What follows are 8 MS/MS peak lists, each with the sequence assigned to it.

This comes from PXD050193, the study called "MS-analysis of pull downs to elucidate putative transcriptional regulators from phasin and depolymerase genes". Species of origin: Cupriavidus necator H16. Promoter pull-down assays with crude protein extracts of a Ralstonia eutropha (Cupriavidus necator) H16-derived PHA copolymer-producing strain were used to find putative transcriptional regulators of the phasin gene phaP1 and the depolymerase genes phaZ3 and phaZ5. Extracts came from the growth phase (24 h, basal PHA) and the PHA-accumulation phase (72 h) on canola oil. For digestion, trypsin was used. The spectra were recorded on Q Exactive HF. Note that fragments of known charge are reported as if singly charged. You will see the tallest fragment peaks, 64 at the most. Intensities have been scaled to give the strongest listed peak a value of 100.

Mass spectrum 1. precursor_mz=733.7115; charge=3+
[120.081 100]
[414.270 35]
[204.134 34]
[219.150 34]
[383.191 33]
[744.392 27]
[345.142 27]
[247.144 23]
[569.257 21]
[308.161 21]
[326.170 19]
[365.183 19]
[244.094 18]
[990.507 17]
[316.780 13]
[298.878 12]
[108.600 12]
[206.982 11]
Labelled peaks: 204.13 [y2 +GK], 414.27 [y4 +PI], 744.39 [y7 +DQS], 990.51 [y9 +FV], 326.17 [b3 +[-17.0265]-QLT], 383.19 [b4 +G], 569.26 [b6 +AD], 308.16 [b3-H2O], 365.18 [b4-H2O], 219.15 [internal-VF-CO], 244.09 [internal-DQ], 247.14 [internal-VF], 345.14 [internal-TGAD], 120.08 [immonium F]
Match: [-17.0265]-QLTGADLVDDVVFVDQSPIGK (very likely, 90%)
Measured neutral mass: 2198.113 Da

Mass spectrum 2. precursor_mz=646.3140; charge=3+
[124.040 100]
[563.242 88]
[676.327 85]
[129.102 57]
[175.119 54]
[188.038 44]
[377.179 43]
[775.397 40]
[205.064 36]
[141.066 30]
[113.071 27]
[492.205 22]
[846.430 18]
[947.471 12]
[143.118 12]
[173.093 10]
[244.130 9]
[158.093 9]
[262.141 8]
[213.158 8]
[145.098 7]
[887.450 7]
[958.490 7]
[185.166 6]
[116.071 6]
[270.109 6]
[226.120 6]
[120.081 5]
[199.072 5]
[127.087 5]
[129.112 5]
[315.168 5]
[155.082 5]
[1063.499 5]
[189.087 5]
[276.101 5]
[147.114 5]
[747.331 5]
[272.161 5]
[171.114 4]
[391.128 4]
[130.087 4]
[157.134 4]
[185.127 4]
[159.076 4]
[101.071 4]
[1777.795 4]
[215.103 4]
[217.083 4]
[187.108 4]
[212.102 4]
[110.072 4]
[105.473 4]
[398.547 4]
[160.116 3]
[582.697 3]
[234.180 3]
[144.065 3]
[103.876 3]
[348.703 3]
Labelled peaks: 175.12 [y1 +R], 377.18 [y3 +SD], 492.21 [y4 +D], 563.24 [y5 +A], 676.33 [y6 +L], 775.40 [y7 +V], 846.43 [y8 +A], 947.47 [y9 +T], 205.06 [b2 +GM[+15.9949]], 276.10 [b3 +A], 391.13 [b4 +D], 747.33 [b7 +KLD], 158.09 [y1-NH3], 141.07 [b2-CH4SO], 212.10 [b3-CH4SO], 143.12 [internal-AV-CO], 145.10 [internal-TA-CO], 155.08 [internal-TA-H2O], 157.13 [internal-LA-CO], 171.11 [internal-AV], 173.09 [internal-TA], 185.13 [internal-LA], 185.17 [internal-VL-CO], 189.09 [internal-DT-CO], 199.07 [internal-DT-H2O], 213.16 [internal-VL], 217.08 [internal-DT], 244.13 [internal-DK], 272.16 [internal-TAV], 315.17 [internal-ADK], 129.11 [immonium R]
Match: GM[+15.9949]ADKLDKDTAVLADSDR (near certain, 99%)
Measured neutral mass: 1935.920 Da

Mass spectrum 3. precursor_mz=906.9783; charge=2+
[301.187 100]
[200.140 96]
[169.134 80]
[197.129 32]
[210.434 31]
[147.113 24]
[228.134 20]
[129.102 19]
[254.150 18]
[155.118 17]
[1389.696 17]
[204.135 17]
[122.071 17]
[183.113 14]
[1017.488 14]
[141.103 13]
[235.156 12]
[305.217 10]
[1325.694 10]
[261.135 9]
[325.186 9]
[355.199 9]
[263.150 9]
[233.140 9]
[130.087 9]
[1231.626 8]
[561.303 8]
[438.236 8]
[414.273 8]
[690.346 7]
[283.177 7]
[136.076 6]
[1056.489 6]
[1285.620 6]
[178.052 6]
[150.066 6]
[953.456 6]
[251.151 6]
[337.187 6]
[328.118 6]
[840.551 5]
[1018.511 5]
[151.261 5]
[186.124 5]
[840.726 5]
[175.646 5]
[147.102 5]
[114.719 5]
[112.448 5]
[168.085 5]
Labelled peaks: 147.11 [y1 +K], 204.14 [y2 +G], 301.19 [y3 +P], 414.27 [y4 +L], 561.30 [y5 +M[+15.9949]], 690.35 [y6 +E], 1017.49 [y9 +NNV], 1231.63 [y11 +TI], 1389.70 [y13 +GT], 228.13 [b2 +NI], 325.19 [b3 +P], 129.10 [y1-H2O], 130.09 [y1-NH3], 186.12 [y2-H2O], 283.18 [y3-H2O], 1325.69 [y13-CH4SO], 200.14 [a2], 169.13 [internal-PV-CO], 197.13 [internal-PV], 254.15 [internal-PVG], 355.20 [internal-PVGT]
Match: NIPVGTTINNVEM[+15.9949]LPGK (near certain, 99%)
Measured neutral mass: 1811.942 Da

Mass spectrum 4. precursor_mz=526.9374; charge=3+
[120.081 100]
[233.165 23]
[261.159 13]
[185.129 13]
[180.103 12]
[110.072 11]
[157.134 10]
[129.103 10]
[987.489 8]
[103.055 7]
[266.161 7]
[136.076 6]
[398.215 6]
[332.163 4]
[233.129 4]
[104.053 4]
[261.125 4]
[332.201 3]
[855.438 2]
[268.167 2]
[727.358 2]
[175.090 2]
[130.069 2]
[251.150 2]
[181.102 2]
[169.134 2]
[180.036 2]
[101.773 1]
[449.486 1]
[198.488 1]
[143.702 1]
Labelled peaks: 398.22 [y3 +HKN], 987.49 [y8], 261.16 [b2 +FL], 332.20 [b3 +A], 233.17 [a2], 157.13 [internal-LA-CO], 185.13 [internal-LA], 251.15 [internal-LH], 261.13 [internal-LM[+15.9949]], 266.16 [internal-HK], 332.16 [internal-ALM[+15.9949]], 104.05 [immonium M], 110.07 [immonium H], 120.08 [immonium F], 136.08 [immonium Y]
Match: FLALM[+15.9949]PYTDLHKN (very likely, 90%)
Measured neutral mass: 1577.790 Da

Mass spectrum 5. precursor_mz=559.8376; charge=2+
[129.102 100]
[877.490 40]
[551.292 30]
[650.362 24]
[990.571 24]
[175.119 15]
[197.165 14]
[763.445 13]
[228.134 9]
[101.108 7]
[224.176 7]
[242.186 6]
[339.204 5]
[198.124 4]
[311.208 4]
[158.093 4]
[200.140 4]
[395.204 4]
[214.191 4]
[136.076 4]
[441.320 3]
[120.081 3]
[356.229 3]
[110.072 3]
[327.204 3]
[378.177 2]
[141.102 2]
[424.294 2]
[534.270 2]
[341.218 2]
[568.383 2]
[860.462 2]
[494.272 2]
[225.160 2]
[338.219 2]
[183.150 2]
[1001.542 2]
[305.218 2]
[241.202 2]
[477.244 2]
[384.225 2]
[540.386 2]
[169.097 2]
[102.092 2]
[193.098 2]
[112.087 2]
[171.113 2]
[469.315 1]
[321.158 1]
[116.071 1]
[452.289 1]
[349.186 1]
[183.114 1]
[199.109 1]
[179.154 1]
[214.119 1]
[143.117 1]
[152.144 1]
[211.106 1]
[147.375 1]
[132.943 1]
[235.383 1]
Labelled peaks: 175.12 [y1 +R], 395.20 [y3 +GY], 494.27 [y4 +V], 551.29 [y5 +G], 650.36 [y6 +V], 763.45 [y7 +L], 877.49 [y8 +N], 990.57 [y9 +L], 242.19 [b2 +KL], 356.23 [b3 +N], 469.32 [b4 +L], 568.38 [b5 +V], 158.09 [y1-NH3], 321.16 [y2-NH3], 378.18 [y3-NH3], 477.24 [y4-NH3], 534.27 [y5-NH3], 860.46 [y8-NH3], 224.18 [b2-H2O], 225.16 [b2-NH3], 338.22 [b3-H2O], 339.20 [b3-NH3], 452.29 [b4-NH3], 101.11 [a1], 214.19 [a2], 441.32 [a4], 540.39 [a5], 200.14 [internal-LN-CO], 214.12 [internal-GVG], 228.13 [internal-LN], 327.20 [internal-NLV], 341.22 [internal-LNL], 384.23 [internal-NLVG], 112.09 [immonium R-NH3], 136.08 [immonium Y]
Match: KLNLVGVGYR (near certain, 99%)
Measured neutral mass: 1117.661 Da

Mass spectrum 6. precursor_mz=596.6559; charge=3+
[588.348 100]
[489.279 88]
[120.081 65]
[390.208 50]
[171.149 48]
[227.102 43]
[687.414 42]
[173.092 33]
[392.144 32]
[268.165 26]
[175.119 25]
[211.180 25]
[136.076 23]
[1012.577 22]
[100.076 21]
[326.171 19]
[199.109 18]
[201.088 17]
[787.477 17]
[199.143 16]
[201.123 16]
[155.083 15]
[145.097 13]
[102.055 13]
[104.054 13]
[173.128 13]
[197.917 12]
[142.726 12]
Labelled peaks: 175.12 [y1 +R], 390.21 [y3 +TN], 489.28 [y4 +V], 588.35 [y5 +V], 687.41 [y6 +V], 1012.58 [y9 +PEV], 173.09 [b2 +AT], 155.08 [b2-H2O], 268.17 [b3-H2O], 145.10 [a2], 171.15 [internal-VV-CO], 173.13 [internal-VT-CO], 199.11 [internal-PE-CO], 199.14 [internal-VV], 201.12 [internal-VT], 227.10 [internal-PE], 326.17 [internal-VPE], 392.14 [internal-FED], 102.06 [immonium E], 120.08 [immonium F]
Match: ATLFEDVPEVVVVTNR (very likely, 90%)
Measured neutral mass: 1786.946 Da

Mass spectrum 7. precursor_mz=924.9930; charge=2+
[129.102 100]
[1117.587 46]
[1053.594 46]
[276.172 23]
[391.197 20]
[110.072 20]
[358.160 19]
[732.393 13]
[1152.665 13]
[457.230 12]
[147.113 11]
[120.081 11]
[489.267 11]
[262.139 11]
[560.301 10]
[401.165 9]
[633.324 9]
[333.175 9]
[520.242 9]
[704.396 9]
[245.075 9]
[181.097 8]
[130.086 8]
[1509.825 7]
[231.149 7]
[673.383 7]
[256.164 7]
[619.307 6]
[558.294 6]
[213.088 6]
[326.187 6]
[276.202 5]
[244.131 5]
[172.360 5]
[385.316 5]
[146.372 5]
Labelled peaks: 147.11 [y1 +K], 262.14 [y2 +D], 333.18 [y3 +A], 489.27 [y5 +GV], 560.30 [y6 +A], 673.38 [y7 +L], 1117.59 [y11], 276.17 [b2 +FK], 391.20 [b3 +D], 520.24 [b4 +E], 633.32 [b5 +I], 732.39 [b6 +V], 129.10 [y1-H2O], 130.09 [y1-NH3], 244.13 [y2-H2O], 1053.59 [y11-CH4SO], 1152.67 [y12-CH4SO], 704.40 [a6], 358.16 [internal-DEI], 457.23 [internal-DEIV], 558.29 [internal-PM[+15.9949]TVL], 120.08 [immonium F]
Match: FKDEIVPM[+15.9949]TVLAGVADK (near certain, 99%)
Measured neutral mass: 1847.971 Da

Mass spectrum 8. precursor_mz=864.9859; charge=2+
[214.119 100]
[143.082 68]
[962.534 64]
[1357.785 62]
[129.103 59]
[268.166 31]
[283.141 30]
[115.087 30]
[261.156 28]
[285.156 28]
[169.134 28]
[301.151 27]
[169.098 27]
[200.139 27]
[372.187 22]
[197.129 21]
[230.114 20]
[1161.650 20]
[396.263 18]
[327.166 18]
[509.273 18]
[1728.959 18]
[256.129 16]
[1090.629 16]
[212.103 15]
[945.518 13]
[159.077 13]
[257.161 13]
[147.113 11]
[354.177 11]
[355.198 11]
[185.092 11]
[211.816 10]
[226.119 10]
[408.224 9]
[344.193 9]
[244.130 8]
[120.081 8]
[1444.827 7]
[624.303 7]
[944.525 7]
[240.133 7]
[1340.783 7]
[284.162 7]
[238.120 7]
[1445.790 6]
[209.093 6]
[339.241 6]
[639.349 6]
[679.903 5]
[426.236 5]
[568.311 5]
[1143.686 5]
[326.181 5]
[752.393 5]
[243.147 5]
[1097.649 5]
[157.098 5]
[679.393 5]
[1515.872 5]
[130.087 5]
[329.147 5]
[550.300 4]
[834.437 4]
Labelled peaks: 147.11 [y1 +K], 261.16 [y2 +N], 408.22 [y3 +F], 509.27 [y4 +T], 624.30 [y5 +D], 752.39 [y6 +K], 962.53 [y8 +PL], 1090.63 [y9 +K], 1161.65 [y10 +A], 1357.79 [y12 +PV], 679.39 [y12^2+], 1444.83 [y13 +S], 1515.87 [y14 +A], 143.08 [b2 +AA], 214.12 [b3 +A], 285.16 [b4 +A], 372.19 [b5 +S], 568.31 [b7 +PV], 639.35 [b8 +A], 129.10 [y1-H2O], 130.09 [y1-NH3], 243.15 [y2-H2O], 244.13 [y2-NH3], 944.53 [y8-H2O], 354.18 [b5-H2O], 550.30 [b7-H2O], 115.09 [a2], 257.16 [a4], 344.19 [a5], 1728.96 [prec], 157.10 [internal-SP-CO], 159.08 [internal-AS], 169.13 [internal-PV-CO], 185.09 [internal-SP], 197.13 [internal-PV], 200.14 [internal-AK], 212.10 [internal-AAS-H2O], 230.11 [internal-AAS], 238.12 [internal-ASP-H2O], 256.13 [internal-ASP], 268.17 [internal-PVA], 284.16 [internal-SPV], 301.15 [internal-AAAS], 327.17 [internal-AASP], 339.24 [internal-KPL], 355.20 [internal-ASPV], 396.26 [internal-PVAK], 120.08 [immonium F]
Match: AAAASPVAKPLKDTFNK (near certain, 99%)
Measured neutral mass: 1727.957 Da